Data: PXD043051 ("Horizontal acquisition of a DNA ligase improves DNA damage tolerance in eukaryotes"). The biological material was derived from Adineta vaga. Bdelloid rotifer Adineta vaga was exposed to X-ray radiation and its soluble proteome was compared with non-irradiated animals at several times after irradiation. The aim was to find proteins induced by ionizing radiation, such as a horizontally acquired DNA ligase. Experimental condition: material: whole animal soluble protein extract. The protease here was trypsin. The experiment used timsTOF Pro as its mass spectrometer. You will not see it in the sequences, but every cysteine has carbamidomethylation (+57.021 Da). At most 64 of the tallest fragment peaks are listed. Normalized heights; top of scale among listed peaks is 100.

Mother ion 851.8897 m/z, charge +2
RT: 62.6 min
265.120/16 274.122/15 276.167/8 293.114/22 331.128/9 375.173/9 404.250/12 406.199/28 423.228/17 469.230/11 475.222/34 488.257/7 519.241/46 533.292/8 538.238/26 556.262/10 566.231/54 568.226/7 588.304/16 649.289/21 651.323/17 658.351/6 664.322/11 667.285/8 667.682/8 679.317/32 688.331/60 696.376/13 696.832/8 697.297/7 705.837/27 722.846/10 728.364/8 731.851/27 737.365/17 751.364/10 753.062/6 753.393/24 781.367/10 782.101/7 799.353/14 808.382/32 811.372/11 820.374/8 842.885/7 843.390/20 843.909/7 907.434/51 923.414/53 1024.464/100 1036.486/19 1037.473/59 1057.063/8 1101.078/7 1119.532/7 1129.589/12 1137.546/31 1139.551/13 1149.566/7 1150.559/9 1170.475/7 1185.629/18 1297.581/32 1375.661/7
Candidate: YELCITN[Deamidated]GSMEGLSK
Chance of being right: 0.99
Not ruled out: -
Theoretical neutral mass: 1701.7590 Da; Explained intensity: 46%; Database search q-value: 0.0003; Precursor neutral mass: 1701.765 Da; Residues whose order the peaks leave open: Y1-E2, G12-K15
Matched peaks: 1024.46 -> y10, 566.23 -> b4, 923.41 -> y9, 808.38 -> y8, 1297.58 -> y12, 679.32 -> b5, 1137.55 -> y11, 406.20 -> b3, 705.84 -> y13++, 293.11 -> b2, 649.29 -> y12++, 843.39 -> p-NH3++, 265.12 -> a2, 274.12 -> internal LC, 404.25 -> y4, 664.32 -> y6, 751.36 -> y7, 375.17 -> internal CIT, 696.83 -> y13-H2O++, 533.29 -> y5, 1119.53 -> y11-H2O, 488.26 -> internal LCIT, 842.89 -> p-H2O++, 1170.48 -> b10